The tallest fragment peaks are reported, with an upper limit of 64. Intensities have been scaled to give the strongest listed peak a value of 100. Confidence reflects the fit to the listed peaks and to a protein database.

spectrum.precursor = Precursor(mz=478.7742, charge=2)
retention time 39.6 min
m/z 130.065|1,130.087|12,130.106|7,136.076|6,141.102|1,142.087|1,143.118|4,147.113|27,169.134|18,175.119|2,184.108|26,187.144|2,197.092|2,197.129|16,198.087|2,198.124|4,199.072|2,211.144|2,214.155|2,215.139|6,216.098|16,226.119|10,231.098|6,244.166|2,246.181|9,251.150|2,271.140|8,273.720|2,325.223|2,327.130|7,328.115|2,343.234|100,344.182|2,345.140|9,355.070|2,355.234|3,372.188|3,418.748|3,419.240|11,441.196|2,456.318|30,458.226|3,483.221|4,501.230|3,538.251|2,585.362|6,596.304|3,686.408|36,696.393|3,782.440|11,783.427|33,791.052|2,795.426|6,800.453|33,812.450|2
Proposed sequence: [Carbamidomethyl]-VNTELPVK - 85%
Monoisotopic mass: 955.5338 Da; Mass error: +0.0 ppm; Explained intensity: 77%; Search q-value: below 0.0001; From protein: Myomesin-1 (Myom1, Q62234)
Peaks accounted for:
y1-NH3: 130.087
y1: 147.113
internal-PV-CO: 169.134
internal-PV: 197.129
internal-NT-H2O: 198.087
internal-LP: 211.144
internal-NT: 216.098
internal-TE: 231.098
y2: 246.181
b2: 271.140
y3-H2O: 325.223
internal-NTE-H2O: 327.130
y3: 343.234
internal-TEL: 344.182
internal-NTE: 345.140
b3: 372.188
y4: 456.318
internal-NTEL: 458.226
b4-H2O: 483.221
b4: 501.230
y5: 585.362
b5-H2O: 596.304
y6: 686.408
y7-H2O: 782.440
y7-NH3: 783.427
y7: 800.453

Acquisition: The sample analysed here came from Mus musculus. Sample conditions: material: soleus muscle fiber sarcoplasm, laser-microdissected; extract: tryptic digest. Digestion protease: trypsin. Instrument = Q Exactive.